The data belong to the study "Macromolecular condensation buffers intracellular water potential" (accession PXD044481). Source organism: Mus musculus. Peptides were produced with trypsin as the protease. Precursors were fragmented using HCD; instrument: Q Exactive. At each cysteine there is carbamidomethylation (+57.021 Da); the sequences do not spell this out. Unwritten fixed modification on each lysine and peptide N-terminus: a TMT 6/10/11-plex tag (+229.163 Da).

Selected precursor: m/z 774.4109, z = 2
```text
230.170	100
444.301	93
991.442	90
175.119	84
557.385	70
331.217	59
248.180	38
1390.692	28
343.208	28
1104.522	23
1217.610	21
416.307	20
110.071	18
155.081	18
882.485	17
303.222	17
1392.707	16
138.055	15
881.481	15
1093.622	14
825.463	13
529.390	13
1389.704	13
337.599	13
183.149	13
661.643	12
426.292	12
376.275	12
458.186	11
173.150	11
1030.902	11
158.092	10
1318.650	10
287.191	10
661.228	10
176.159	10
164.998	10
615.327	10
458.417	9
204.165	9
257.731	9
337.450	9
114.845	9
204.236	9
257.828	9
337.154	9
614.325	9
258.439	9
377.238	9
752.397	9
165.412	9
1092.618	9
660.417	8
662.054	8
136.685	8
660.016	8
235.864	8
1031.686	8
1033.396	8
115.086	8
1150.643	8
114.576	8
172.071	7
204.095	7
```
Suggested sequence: TLLPSTSGTGNDR
P(correct): 0.90
PTMs: only the fixed ones
Elemental formula: C61[13C]4H111N18[15N]O24
Matched intensity: 51%
Protein match: Transmembrane 7 superfamily member 3 (Tm7sf3, Q9CRG1)
Residues: 78-90
Organism: Mus musculus
Observed mass: 1546.807 Da
Peak assignments: 158.09 (y1-NH3) | 172.07 (internal GN) | 175.12 (y1) | 230.17 (whole tag) | 303.22 (a1) | 331.22 (b1) | 416.31 (a2) | 426.29 (b2-H2O) | 444.30 (b2) | 529.39 (a3) | 557.39 (b3) | 991.44 (y10) | 1104.52 (y11) | 1217.61 (y12)